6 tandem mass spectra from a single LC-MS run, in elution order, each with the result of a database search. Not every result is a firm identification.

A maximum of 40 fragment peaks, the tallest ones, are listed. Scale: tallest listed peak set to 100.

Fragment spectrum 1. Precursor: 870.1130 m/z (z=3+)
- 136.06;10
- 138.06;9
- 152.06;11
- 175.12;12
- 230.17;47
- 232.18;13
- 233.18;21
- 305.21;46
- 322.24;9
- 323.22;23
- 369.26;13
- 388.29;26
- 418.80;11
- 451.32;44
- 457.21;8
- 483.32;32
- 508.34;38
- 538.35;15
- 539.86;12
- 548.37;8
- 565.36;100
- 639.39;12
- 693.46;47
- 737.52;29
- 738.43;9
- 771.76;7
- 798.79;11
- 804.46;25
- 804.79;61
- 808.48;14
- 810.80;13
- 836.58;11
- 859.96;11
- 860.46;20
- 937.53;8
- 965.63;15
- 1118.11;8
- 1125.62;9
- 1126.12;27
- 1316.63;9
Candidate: no reliable match

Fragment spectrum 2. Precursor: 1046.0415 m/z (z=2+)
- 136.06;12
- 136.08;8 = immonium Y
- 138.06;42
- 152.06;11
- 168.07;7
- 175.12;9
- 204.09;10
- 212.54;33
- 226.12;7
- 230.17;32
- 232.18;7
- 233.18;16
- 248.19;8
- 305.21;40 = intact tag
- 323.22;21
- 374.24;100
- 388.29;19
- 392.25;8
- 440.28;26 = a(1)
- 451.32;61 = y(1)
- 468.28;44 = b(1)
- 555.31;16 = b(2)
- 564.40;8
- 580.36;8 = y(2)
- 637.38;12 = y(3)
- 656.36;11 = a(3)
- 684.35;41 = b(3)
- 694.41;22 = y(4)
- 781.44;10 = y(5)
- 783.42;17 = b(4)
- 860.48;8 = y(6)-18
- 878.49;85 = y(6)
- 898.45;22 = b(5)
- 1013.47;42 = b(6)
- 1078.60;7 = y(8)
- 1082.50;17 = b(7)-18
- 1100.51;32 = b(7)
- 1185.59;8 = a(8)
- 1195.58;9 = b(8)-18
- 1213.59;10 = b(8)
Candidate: (+304.21)-YSEVDDSLPSGGEK(+304.21)
P(correct): 0.99
Chemical formula: C78[13C]14H145N17[15N]4O33 | Theoretical neutral mass: 2090.0665 Da | Mass error: +0.9 ppm | Share of listed intensity explained: 61% | From protein: CTD small phosphatase-like protein 2 (Ctdspl2, Q8BG15)

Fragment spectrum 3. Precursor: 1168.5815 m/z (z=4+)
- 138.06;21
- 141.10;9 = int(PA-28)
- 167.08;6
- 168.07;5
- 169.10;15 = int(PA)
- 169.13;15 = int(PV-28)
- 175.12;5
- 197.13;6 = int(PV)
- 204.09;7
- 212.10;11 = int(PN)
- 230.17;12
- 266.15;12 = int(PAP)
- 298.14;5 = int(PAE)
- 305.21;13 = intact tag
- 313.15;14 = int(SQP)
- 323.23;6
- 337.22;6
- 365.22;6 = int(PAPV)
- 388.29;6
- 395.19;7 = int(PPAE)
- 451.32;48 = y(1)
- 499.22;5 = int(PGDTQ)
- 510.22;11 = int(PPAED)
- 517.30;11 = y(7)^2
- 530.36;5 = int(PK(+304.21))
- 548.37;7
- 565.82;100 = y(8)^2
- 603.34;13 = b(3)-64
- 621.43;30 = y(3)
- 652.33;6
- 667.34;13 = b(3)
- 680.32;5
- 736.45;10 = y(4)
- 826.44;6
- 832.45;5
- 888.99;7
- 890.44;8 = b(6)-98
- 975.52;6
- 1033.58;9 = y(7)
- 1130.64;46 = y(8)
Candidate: (+304.21)-M(+15.99)SQPGS(+79.97)PS(+79.97)PK(+304.21)TPTPSTPGDTQPNTPAPVPPAEDGIK(+304.21) with an M+1 precursor
P(correct): 0.10
Also possible: (+304.21)-M(+15.99)SQPGS(+79.97)PSPK(+304.21)TPTPSTPGDTQPNT(+79.97)PAPVPPAEDGIK(+304.21) with an M+1 precursor (0.05); (+304.21)-M(+15.99)SQPGS(+79.97)PSPK(+304.21)TPTPST(+79.97)PGDTQPNTPAPVPPAEDGIK(+304.21) with an M+1 precursor (0.05); (+304.21)-M(+15.99)SQPGS(+79.97)PSPK(+304.21)TPT(+79.97)PSTPGDTQPNTPAPVPPAEDGIK(+304.21) with an M+1 precursor (0.05)
Same sequence; the site is what is uncertain.

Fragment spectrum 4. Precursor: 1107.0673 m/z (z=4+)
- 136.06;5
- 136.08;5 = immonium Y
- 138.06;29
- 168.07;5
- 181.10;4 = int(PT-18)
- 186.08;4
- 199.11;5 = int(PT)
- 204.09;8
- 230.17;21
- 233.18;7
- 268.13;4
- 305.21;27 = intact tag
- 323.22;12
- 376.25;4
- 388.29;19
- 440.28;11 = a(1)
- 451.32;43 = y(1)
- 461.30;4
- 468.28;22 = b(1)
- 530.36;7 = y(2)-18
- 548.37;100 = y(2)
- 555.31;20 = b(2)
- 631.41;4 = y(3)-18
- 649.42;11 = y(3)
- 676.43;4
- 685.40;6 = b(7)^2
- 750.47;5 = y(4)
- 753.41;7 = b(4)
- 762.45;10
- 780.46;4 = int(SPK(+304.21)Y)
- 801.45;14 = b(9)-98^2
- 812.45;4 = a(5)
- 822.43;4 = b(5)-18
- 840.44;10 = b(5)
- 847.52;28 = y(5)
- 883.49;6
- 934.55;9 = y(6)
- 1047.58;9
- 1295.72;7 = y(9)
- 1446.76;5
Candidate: (+304.21)-YSPTSPK(+304.21)YS(+79.97)PTS(+79.97)PK(+304.21)YSPTSPTYSPTTPK(+304.21) with an M+1 precursor
P(correct): 0.60
Also possible: (+304.21)-YSPTSPK(+304.21)YSPTS(+79.97)PK(+304.21)YS(+79.97)PTSPTYSPTTPK(+304.21) with an M+1 precursor (0.05); (+304.21)-YSPTSPK(+304.21)YS(+79.97)PT(+79.97)SPK(+304.21)YSPTSPTYSPTTPK(+304.21) with an M+1 precursor (0.05); (+304.21)-YSPTSPK(+304.21)YSPTS(+79.97)PK(+304.21)YSPTS(+79.97)PTYSPTTPK(+304.21) with an M+1 precursor (0.05)
Same sequence; the site is what is uncertain.
From protein: DNA-directed RNA polymerase II subunit RPB1 (Polr2a, P08775)

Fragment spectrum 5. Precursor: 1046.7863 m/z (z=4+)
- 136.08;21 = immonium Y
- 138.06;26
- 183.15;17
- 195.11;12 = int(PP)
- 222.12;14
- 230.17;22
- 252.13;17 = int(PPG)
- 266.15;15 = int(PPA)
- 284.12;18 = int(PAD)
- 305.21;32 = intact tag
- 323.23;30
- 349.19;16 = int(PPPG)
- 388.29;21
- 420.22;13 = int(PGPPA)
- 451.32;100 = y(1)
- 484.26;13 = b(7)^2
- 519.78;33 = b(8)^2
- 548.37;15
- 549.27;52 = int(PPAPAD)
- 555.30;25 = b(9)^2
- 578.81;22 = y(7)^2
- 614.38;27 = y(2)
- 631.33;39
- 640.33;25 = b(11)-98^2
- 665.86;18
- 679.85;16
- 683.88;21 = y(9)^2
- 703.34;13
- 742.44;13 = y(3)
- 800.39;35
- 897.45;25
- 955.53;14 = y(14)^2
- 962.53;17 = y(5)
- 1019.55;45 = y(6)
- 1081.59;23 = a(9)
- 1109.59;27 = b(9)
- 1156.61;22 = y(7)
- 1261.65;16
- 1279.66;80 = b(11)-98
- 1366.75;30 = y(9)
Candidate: (+304.21)-RSSSSSAAAST(+79.97)PPPGPPAPADPLGYLPLHGGYQYK(+304.21) with an M+1 precursor
P(correct): 0.80
Also possible: (+304.21)-RSSSSSAAAS(+79.97)TPPPGPPAPADPLGYLPLHGGYQYK(+304.21) with an M+1 precursor (0.10)
Same sequence; the site is what is uncertain.
From protein: Putative RNA-binding protein 15B (Rbm15b, Q6PHZ5)

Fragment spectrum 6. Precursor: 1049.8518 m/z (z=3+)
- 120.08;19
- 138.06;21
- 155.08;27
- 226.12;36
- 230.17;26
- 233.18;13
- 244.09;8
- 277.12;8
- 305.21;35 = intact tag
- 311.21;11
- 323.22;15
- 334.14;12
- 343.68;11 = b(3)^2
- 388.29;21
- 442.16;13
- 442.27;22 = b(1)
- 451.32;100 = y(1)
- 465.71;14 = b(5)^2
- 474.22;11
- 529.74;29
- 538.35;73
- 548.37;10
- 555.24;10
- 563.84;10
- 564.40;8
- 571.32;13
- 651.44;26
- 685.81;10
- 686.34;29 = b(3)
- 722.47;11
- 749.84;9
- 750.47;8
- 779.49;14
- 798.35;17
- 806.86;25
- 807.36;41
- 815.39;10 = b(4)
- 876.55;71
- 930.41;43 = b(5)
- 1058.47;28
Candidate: (+304.21)-HDEEDYVEMK(+304.21)EQM(+15.99)YQDK(+304.21) with an M+2 precursor
P(correct): 0.50
Also possible: (+304.21)-HDEEDYVEM(+15.99)K(+304.21)EQMYQDK(+304.21) with an M+2 precursor (0.20)
Same sequence; the site is what is uncertain.

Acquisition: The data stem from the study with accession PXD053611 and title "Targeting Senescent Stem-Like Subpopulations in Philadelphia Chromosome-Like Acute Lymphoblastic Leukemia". The biological source of the sample is Mus musculus. The study looks for mechanisms of therapeutic escape in CRLF2-rearranged Ph-like acute lymphoblastic leukemia patient-derived xenografts treated in vivo with the JAK inhibitor ruxolitinib. Leukemia cells harvested at five treatment timepoints from two xenograft models were combined in one TMT16 phosphoproteomics pool. The pool was fractionated, and each run is one fraction. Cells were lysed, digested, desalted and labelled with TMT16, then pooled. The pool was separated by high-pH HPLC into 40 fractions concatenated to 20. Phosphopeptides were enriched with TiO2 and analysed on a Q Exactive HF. Recorded for this sample: run type: fraction series; material: leukemia cells from xenograft; health: CRLF2-rearranged Ph-like B-cell acute lymphoblastic leukemia; treatment: ruxolitinib in vivo; extract: TiO2 phosphopeptide enrichment; mixed channels: ruxolitinib 0, 3, 7, 28, 56 days in two xenograft models; fraction: 16. Digestion protease: trypsin. Instrument and fragmentation method: Q Exactive HF, HCD.